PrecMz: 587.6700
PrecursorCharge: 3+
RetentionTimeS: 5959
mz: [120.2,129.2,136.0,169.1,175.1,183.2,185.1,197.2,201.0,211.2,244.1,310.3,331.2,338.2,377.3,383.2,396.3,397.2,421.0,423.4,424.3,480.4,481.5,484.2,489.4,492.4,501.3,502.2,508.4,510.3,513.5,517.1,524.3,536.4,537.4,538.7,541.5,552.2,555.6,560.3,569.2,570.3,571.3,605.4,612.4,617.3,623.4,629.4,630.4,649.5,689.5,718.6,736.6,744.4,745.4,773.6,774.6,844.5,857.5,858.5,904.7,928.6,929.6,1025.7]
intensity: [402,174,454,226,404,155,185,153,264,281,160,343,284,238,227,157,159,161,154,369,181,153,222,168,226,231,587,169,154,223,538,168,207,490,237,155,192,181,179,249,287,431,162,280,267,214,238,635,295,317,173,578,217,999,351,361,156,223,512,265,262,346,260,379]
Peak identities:
744.4 → y5
629.4 → y4
501.3 → y3
513.5 → y8^2
857.5 → y6
536.4 → b5
136.0 → immonium Y
175.1 → y1
1025.7 → y8
423.4 → b4
745.4 → y5 M+1
928.6 → y7
310.3 → b3
649.5 → b6
630.4 → y4 M+1
211.2 → b2
612.4 → y4-NH3
858.5 → y6 M+1
904.7 → b9
929.6 → y7 M+1
338.2 → y2
736.6 → b7
502.2 → y3 M+1
183.2 → a2
508.4 → a5
Best hit: LPVLLLSPALDQYYR 0.99
Chemical formula: C84H133N19O22; Calculated monoisotopic mass: 1759.9873 Da; Mass error: +0.5 ppm; Backbone bonds with an ion: 13 of 14; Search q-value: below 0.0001; Taxon: Toxoplasma gondii; Observed mass: 1759.988 Da

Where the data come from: Derived from Toxoplasma gondii. Enzyme used for proteolysis: trypsin. Instrument used: Orbitrap Eclipse. Low-resolution MS/MS; allow 0.5 m/z on fragment masses.